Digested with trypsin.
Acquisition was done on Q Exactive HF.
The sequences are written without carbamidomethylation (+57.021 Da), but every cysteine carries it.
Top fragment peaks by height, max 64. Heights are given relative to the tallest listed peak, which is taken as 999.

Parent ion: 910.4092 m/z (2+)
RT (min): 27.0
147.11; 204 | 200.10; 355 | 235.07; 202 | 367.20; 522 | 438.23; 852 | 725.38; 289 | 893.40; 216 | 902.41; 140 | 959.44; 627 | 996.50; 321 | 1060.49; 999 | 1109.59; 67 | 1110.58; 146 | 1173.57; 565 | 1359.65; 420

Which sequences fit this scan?
- AQNM[Oxidation]DALTSM[Oxidation]STVAGYK - strong

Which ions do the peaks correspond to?
y(1) = 147.11 | y(3) = 367.20 | y(4) = 438.23 | y(7) = 725.38 | y(9) = 959.44 | y(10) = 1060.49 | y(11) = 1173.57 | y(13) = 1359.65 | b(2) = 200.10 | y(10)-CH4SO = 996.50 | internal SM[Oxidation] = 235.07

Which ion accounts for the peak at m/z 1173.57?
The signal at m/z 1173.57 corresponds to y(11), namely the last 11 residues (LTSMSTVAGYK), charge 1+.

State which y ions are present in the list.
y1, y3, y4, y7, y9, y10, y11 and y13.

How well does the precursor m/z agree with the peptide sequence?
Since the calculated m/z is 910.4137, the error works out to -4.9 ppm.